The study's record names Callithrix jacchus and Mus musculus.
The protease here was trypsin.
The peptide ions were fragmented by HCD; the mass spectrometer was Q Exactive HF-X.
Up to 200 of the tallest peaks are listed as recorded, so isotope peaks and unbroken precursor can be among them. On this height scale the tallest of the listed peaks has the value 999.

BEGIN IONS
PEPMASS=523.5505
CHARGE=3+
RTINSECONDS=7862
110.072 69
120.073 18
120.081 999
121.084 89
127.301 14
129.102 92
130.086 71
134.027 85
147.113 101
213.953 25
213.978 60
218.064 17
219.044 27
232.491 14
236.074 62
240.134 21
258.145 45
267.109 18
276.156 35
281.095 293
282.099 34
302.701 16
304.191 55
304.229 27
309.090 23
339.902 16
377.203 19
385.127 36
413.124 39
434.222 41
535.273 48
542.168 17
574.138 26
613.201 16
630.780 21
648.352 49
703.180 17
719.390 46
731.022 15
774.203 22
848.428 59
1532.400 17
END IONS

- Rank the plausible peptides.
  #1 FC(cm)GC(cm)GHEALTGTEK: 0.99

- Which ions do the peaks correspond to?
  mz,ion
110.07,H immonium
120.08,F immonium
121.08,F immonium M+1
129.10,y1-18
130.09,y1-17
147.11,y1
219.04,int(C(cm)G)
258.15,y2-18
267.11,int(HE)
276.16,y2
281.10,a2
282.10,a2 M+1
309.09,b2
377.20,y3
413.12,int(GC(cm)GH)
434.22,y4
535.27,y5
630.78,y12(2+)
648.35,y6
719.39,y7
848.43,y8

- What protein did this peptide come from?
  Myelin proteolipid protein (Plp1, P60202, Mus musculus), residues 32 to 45 (other genes whose proteins hold it: 1).

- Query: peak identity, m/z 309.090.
  Peak m/z 309.090 -> b2: the first 2 residues (FC), charge 1+.